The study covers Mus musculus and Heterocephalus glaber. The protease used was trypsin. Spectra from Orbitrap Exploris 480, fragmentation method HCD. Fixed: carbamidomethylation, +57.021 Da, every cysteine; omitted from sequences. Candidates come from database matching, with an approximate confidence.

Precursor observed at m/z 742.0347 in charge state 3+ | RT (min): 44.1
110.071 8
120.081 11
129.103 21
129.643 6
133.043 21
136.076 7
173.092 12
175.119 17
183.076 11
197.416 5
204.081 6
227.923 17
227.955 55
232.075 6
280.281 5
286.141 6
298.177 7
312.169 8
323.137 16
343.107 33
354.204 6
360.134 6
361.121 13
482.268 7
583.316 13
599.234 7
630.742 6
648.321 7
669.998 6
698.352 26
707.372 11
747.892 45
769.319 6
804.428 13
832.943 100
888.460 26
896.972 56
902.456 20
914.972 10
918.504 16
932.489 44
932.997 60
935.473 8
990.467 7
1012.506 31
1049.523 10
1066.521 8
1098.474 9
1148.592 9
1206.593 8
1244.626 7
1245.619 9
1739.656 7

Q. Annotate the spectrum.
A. y14++ = 832.943; y16++ iso1 = 932.997; y15++ = 896.972; y12++ = 747.892; y16++ = 932.489; b3-H2O+ = 343.107; y17++ = 1012.506; y11++ = 698.352; y15-NH3++ = 888.460; Imm-C(cam) = 133.043; y7-NH3+ = 902.456; y1+ = 175.119; b3+ = 361.121; y9++ = 583.316; y13++ = 804.428; a2+ = 173.092; Imm-F = 120.081; b2-H2O+ = 183.076; y8-NH3+ = 1049.523; y9-NH3+ = 1148.592; b6-H2O+ = 599.234; y5++ = 354.204; internal AC = 232.075; internal CAQ = 360.134; internal AC-CO = 204.081

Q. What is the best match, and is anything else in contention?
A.
* EACAQGLVTEVFPDRTFQR - 99%

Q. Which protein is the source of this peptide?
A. Delta(3)-Delta(2)-enoyl-CoA isomerase (Eci2, G5C8W8, Heterocephalus glaber), residues 274 to 292.

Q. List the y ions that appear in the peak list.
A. y1, y5, y9, y11, y12, y13, y14, y15, y16 and y17.

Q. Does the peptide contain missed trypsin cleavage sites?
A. The chain stayed uncut after R15, which makes 1.